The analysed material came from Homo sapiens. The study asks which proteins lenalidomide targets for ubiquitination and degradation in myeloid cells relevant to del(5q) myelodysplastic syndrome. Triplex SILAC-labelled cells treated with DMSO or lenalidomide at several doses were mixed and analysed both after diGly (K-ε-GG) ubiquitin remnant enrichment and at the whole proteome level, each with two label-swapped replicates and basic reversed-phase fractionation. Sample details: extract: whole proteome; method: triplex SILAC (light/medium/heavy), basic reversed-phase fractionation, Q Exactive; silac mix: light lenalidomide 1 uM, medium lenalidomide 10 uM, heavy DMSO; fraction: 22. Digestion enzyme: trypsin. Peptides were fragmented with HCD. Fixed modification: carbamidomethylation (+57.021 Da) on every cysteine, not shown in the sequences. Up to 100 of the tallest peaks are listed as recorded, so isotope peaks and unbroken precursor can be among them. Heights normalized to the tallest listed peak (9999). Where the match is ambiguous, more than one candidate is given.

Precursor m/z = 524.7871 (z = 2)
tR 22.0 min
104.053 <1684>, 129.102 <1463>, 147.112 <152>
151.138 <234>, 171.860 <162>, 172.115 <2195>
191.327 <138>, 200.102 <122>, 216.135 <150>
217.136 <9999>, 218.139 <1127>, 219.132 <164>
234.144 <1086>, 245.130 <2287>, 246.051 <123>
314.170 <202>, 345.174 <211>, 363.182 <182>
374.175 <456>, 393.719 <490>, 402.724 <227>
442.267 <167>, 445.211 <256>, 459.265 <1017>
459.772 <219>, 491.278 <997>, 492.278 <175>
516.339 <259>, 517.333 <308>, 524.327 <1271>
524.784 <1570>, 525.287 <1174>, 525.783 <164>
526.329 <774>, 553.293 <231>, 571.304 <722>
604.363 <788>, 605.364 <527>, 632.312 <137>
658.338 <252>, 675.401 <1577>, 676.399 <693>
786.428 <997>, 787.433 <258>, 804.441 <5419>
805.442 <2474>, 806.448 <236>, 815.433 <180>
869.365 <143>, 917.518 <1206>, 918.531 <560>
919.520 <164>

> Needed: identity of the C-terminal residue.
Lysine, i.e. K.

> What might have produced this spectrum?
#1 MIEAIKESK [very high]

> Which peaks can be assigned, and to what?
217.136,a2+
804.441,y7+
805.442,y7+ isotope
245.130,b2+
104.053,imm. M
675.401,y6+
524.784,precursor++
129.102,y1-H2O+
917.518,y8+
525.287,precursor++ isotope
218.139,a2+ isotope
234.144,y2+
459.265,y8++
491.278,y4+
786.428,y7-H2O+
604.363,y5+
676.399,y6+ isotope
605.364,y5+ isotope
393.719,y7-H2O++
374.175,b3+
787.433,a7+
445.211,b4+
806.448,y7+ 2nd isotope
402.724,y7++
345.174,y3-H2O+
314.170,int IEA
363.182,y3+
815.433,b7+
492.278,y4+ isotope
147.112,y1+
216.135,y2-H2O+